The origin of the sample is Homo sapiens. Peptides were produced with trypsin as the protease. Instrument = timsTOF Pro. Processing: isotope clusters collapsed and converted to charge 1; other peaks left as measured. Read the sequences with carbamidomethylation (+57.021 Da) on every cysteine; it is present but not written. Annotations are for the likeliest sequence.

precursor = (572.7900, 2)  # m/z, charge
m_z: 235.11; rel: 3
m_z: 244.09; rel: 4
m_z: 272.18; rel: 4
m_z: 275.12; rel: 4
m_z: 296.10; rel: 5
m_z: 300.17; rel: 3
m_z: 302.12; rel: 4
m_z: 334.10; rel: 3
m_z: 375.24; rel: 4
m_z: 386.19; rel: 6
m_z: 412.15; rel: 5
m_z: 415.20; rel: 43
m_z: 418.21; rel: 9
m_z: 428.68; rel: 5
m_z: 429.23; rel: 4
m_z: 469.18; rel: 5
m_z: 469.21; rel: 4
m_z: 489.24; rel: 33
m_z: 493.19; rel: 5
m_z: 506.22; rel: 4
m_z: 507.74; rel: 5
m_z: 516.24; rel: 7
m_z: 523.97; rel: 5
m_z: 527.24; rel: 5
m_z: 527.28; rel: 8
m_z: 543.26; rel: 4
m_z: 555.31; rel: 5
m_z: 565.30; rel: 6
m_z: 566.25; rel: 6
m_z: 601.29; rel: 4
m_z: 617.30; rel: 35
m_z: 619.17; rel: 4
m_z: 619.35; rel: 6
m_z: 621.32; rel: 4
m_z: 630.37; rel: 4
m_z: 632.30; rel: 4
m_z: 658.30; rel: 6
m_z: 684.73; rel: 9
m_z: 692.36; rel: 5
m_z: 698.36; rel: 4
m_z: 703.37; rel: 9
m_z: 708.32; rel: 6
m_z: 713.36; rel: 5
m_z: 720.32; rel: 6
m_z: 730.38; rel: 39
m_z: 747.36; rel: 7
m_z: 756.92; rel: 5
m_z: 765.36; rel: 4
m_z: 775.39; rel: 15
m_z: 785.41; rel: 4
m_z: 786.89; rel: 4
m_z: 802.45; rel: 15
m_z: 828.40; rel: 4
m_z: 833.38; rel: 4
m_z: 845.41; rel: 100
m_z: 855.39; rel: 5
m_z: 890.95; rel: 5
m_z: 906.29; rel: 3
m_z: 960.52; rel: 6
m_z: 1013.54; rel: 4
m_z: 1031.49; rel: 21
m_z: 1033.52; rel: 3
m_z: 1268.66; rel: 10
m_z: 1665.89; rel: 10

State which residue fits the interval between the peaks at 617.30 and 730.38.
That is a gap of 113.08, so it matches leucine or isoleucine (L/I) (residue mass 113.08).

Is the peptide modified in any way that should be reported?
None to report.

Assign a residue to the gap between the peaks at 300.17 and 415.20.
The spacing of 115.03 matches aspartate (D), whose residue mass is 115.03.

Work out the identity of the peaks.
418.21 y4; 489.24 y5; 617.30 y6; 730.38 y7; 845.41 y8; 1031.49 y9; 300.17 b2; 415.20 b3; 713.36 y7-NH3; 507.74 y9-NH3^2+; 272.18 a2; 302.12 internal-WD; 543.26 internal-WDLQ

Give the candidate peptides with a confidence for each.
IWDLQAGADR
ID confidence: secure

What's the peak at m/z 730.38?
You are looking at y7 at m/z 730.38, which corresponds to the last 7 residues (LQAGADR), charge 1+.

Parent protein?
Coronin-7 (CORO7, P57737), residues 621 to 630.

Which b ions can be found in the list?
b2 and b3.